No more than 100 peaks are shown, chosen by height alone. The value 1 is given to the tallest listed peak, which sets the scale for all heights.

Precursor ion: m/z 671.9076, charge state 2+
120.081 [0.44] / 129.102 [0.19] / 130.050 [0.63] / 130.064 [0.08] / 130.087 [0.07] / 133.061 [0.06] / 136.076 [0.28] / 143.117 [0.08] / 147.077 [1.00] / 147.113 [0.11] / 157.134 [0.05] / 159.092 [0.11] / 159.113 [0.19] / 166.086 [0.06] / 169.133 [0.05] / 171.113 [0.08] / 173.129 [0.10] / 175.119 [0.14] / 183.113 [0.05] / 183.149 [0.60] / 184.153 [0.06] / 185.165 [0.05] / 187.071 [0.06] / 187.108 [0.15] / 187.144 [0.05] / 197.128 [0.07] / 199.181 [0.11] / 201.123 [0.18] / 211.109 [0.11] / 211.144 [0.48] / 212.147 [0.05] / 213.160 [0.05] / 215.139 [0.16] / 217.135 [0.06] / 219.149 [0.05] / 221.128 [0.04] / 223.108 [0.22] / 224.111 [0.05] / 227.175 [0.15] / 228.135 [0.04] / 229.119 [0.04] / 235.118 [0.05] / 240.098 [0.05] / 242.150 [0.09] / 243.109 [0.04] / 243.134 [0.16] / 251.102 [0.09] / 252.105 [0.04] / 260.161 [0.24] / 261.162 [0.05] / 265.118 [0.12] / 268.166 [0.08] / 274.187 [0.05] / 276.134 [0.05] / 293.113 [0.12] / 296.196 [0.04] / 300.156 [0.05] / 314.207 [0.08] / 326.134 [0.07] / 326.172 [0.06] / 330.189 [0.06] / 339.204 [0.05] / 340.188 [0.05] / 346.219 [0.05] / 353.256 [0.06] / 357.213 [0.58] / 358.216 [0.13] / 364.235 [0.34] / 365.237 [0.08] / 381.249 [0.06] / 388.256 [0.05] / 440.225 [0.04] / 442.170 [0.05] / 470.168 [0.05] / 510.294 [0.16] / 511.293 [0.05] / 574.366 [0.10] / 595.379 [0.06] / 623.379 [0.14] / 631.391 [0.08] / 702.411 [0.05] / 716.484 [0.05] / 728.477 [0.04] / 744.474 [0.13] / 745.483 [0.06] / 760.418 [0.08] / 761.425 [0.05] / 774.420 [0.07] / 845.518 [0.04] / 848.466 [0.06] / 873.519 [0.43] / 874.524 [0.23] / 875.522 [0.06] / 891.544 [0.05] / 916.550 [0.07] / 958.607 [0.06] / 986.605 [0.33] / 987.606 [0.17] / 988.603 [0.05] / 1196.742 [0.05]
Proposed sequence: LLHPLGIELPLQ, confident, 99%
Modified residues: none | Molecular formula: C64H107N15O16 | Mass error: -1.0 ppm | Intensity explained: 48% | Observed mass: 1341.801 Da | Peptide ends: one end was not made by the enzyme
Annotated peaks:
* 147.077 = y1
* 130.050 = y1-17
* 357.213 = y3
* 873.519 = b8
* 364.235 = b3
* 986.605 = b9
* 260.161 = y2
* 874.524 = b8 isotope
* 987.606 = b9 isotope
* 510.294 = int PLGIE
* 243.134 = y2-17
* 227.175 = b2
* 623.379 = int PLGIEL
* 744.474 = b7
* 358.216 = y3 isotope
* 199.181 = a2
* 574.366 = b5
* 242.150 = y2-18
* 268.166 = int PLG
* 365.237 = b3 isotope
* 631.391 = b6
* 875.522 = b8 2nd isotope
* 381.249 = int PLGI
* 958.607 = a9
* 745.483 = b7 isotope
* 339.204 = y3-18
* 988.603 = b9 2nd isotope
* 340.188 = y3-17
* 300.156 = int GIE
* 716.484 = a7
* 1196.742 = b11
* 261.162 = y2 isotope
* 511.293 = int PLGIE isotope

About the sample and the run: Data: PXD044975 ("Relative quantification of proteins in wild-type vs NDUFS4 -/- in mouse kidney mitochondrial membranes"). The sample originates from Mus musculus. Kidney mitochondrial membranes (20 µg) digested with trypsin in 0.5% deoxycholate for 48 h; deoxycholate removed by ethyl acetate extraction; nano C18 reverse-phase LC, 84 min gradient; Q Exactive Plus, HCD top-10 DDA, label-free. Recorded for this sample: material: kidney mitochondrial membranes; genotype: Ndufs4 knockout (-/-); health: Leigh syndrome model; time: age 4-5 weeks. The peptides result from digestion with trypsin. The method of fragmentation was HCD.